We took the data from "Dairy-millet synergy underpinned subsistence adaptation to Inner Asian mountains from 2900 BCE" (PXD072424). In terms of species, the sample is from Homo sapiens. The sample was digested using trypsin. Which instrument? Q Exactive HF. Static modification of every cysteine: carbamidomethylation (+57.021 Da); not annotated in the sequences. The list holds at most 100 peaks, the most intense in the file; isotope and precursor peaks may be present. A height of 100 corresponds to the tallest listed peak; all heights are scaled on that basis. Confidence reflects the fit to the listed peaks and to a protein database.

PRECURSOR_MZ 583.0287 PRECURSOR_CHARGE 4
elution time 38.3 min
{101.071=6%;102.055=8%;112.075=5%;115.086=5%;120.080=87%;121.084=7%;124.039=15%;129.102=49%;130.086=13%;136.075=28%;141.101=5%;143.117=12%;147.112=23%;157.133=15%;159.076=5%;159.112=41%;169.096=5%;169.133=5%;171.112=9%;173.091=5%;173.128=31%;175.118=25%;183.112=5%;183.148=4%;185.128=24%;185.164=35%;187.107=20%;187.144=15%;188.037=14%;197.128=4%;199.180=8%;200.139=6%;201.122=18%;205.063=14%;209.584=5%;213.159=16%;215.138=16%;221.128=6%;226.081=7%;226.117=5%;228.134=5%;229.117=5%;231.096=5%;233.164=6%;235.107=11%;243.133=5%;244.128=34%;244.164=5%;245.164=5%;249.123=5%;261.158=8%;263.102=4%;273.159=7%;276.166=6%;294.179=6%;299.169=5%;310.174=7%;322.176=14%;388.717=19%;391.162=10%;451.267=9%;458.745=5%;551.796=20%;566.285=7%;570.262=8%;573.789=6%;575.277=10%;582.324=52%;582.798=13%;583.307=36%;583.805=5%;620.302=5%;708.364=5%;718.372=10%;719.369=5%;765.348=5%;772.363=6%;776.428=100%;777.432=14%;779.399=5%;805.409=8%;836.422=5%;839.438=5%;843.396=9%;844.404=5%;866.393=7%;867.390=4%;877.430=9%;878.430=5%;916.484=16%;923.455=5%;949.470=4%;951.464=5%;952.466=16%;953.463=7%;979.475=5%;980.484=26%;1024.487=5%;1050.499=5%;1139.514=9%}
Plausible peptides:
* NNLSFIETSALDSTNVEEAFK | 90%
Molecular formula: C101H157N25O38; Monoisotopic mass: 2328.1121 Da; Intensity explained: 18%; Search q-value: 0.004; Observed mass: 2328.086 Da
Explained peaks:
E immonium 102.055
F immonium 120.080
F immonium iso1 121.084
y1-H2O 129.102
y1-NH3 130.086
y1 147.112
y3 2+ 183.112
y2 294.179
y10 2+ 570.262
y7 836.422
y16 2+ 877.430
y9 1024.487
y10 1139.514